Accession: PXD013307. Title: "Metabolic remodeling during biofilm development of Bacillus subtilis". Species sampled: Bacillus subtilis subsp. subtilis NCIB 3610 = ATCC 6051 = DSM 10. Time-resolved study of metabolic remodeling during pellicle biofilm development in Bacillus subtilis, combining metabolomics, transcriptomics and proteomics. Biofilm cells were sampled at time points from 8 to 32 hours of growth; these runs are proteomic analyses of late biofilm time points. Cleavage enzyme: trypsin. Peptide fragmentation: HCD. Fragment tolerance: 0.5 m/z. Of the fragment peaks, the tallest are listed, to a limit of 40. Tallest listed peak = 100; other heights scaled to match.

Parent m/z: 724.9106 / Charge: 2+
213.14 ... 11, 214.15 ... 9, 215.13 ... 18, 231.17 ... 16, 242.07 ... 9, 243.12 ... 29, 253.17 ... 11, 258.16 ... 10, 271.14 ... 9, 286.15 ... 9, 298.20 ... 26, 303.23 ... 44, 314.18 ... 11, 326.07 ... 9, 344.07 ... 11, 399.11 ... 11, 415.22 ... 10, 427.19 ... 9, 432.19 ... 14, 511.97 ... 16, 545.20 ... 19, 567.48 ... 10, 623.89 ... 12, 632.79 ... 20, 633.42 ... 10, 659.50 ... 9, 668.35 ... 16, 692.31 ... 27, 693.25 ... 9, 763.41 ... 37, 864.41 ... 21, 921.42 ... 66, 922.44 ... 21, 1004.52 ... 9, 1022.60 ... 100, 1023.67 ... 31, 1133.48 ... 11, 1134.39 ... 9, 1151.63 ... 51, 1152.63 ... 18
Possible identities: {"LALETGTAFIEKR": "very strong, 99%"}
Modified residues: none
Intensity explained: 74%
Cleavages seen: 10 of 12
Protein match: Methylthioribose kinase (mtnK, O31663)
Neutral mass: 1447.807 Da
Order not shown by the fragments: L1-A2, K12-R13
Fragment annotation: y2 at 303.23, y3 at 432.19, y4 at 545.20, y5 at 692.31, y6 at 763.41, y7 at 864.41, y8 at 921.42, y9 at 1022.60, y9(2+) at 511.97, y10 at 1151.63, y11(2+) at 632.79, b3 at 298.20, b4 at 427.19, y2-17 at 286.15, y3-17 at 415.22, y9-18 at 1004.52, y12-18(2+) at 659.50, a4 at 399.11, b7-18 or y12(2+) at 668.35, y5+i at 693.25, y8+i at 922.44, y9+i at 1023.67, y10+i at 1152.63